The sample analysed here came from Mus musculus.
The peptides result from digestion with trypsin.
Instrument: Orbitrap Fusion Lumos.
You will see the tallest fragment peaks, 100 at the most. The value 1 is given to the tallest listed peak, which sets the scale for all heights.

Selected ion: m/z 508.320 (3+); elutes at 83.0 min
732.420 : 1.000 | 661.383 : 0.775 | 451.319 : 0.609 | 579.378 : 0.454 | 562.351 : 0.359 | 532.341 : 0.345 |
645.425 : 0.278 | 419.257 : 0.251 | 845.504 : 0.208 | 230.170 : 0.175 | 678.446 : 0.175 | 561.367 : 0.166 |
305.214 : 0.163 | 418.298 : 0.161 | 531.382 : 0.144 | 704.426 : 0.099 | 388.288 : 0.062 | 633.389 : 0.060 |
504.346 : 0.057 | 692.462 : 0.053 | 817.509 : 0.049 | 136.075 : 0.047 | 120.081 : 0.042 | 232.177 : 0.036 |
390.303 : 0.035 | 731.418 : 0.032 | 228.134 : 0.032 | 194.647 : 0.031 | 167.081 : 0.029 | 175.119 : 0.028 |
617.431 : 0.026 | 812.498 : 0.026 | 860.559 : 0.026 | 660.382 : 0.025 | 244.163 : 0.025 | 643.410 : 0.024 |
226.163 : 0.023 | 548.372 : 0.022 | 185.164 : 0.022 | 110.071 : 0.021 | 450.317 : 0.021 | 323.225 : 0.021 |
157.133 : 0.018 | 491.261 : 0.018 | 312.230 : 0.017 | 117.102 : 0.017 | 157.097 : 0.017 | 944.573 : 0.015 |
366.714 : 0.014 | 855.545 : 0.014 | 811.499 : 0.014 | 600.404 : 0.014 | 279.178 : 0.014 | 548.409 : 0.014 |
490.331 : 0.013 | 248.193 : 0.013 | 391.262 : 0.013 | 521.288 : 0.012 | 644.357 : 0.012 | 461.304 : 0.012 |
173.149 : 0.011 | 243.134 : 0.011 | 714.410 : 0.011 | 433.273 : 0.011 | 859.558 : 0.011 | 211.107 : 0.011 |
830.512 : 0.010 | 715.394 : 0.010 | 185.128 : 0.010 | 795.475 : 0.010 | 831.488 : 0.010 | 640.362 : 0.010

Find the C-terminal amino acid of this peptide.
Lysine [K].

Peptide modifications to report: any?
Yes, record a TMTpro tag on the N-terminus and a TMTpro tag on K8.

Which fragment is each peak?
- 451.319: y1
- 226.163: y1(2+)
- 579.378: y2
- 678.446: y3
- 419.257: b1
- 532.341: b2
- 661.383: b3
- 732.420: b4
- 845.504: b5
- 944.573: b6
- 561.367: y2-H2O
- 562.351: y2-NH3
- 644.357: b3-NH3
- 714.410: b4-H2O
- 715.394: b4-NH3
- 391.262: a1
- 504.346: a2
- 633.389: a3
- 704.426: a4
- 817.509: a5
- 157.133: internal AI-CO
- 185.128: internal AI
- 228.134: internal VQ
- 243.134: internal LE
- 305.214: cleaved tag

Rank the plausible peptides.
* [+304.2071]-NLEAIVQK[+304.2071], 0.99

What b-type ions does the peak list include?
b1, b2, b3, b4, b5 and b6.

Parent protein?
NADP-dependent malic enzyme (Me1, P06801), residues 363 to 370.